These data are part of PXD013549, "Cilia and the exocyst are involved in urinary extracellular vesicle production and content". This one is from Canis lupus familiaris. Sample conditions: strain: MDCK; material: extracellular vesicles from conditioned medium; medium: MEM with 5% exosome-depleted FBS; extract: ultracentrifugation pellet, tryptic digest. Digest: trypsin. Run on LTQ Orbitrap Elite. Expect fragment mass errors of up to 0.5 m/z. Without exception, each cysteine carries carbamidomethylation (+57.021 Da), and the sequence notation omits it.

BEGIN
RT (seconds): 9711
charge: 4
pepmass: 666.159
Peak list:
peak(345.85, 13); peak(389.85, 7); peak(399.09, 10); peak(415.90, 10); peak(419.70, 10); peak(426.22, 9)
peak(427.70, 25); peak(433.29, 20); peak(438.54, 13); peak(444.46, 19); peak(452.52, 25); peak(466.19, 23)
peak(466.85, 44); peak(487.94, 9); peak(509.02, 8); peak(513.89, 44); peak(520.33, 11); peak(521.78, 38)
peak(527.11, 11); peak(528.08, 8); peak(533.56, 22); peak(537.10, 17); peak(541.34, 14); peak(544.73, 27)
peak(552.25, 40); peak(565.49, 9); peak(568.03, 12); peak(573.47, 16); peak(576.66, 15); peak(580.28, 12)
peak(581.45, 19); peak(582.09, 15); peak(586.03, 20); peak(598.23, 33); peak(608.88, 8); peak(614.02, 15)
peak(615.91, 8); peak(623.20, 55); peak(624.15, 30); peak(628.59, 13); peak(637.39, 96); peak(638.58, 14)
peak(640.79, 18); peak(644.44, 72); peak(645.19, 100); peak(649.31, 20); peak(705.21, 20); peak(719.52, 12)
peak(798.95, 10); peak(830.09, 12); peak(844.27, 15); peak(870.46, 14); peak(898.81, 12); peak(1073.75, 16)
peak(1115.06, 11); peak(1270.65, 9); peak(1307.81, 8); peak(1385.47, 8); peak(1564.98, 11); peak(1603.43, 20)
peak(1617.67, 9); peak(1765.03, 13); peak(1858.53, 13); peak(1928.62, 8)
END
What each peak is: no assignments
Candidate: no reliable match
Observed mass: 2660.607 Da